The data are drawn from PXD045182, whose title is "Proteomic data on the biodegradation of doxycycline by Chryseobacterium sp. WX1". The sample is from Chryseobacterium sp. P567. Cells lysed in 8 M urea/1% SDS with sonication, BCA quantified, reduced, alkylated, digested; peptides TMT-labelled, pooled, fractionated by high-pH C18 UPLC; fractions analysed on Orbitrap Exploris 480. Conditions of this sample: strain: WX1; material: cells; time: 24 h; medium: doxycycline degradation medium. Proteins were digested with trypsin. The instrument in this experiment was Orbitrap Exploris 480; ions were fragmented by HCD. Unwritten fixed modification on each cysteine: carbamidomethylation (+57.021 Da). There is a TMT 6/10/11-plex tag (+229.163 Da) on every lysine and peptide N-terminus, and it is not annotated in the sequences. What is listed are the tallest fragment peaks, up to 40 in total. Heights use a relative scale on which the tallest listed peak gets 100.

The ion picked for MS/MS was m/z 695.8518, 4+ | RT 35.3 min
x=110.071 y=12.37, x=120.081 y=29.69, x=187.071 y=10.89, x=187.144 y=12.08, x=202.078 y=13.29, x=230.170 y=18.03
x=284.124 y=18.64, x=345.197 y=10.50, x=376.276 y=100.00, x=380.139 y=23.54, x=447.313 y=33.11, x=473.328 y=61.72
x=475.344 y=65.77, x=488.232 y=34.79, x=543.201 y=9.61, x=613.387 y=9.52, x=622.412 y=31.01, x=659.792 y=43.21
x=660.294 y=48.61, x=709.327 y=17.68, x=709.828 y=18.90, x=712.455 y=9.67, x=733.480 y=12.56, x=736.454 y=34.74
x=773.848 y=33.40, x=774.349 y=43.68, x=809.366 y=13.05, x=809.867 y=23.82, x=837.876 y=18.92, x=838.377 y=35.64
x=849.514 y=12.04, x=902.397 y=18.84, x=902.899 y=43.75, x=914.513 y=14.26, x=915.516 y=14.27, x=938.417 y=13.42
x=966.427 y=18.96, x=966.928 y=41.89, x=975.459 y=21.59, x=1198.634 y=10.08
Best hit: DTREEDPMDVEAGEAGLNFVK (99%)
Molecular formula: C113[13C]8H192N28[15N]2O42S
Intensity explained: 69%
Backbone bonds with an ion: 13 of 20
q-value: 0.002
Observed mass: 2779.378 Da
Order not shown by the fragments: T2-D6, P7-D9, A15-G16
Fragment assignments: 376.276 y1+, 475.344 y2+, 660.294 b9++ isotope, 774.349 b11++ isotope, 659.792 b9++, 966.928 b16++ isotope, 838.377 b13++ isotope, 488.232 b6++, 736.454 y4+, 773.848 b11++, 622.412 y3+, 120.081 Imm-F, 809.867 b12++ isotope, 975.459 b6+, 966.427 b16++, 837.876 b13++, 709.828 b10++ isotope, 902.397 b14++, 230.170 intact tag, 709.327 b10++, 809.366 b12++, 187.071 int. GE, 345.197 b1+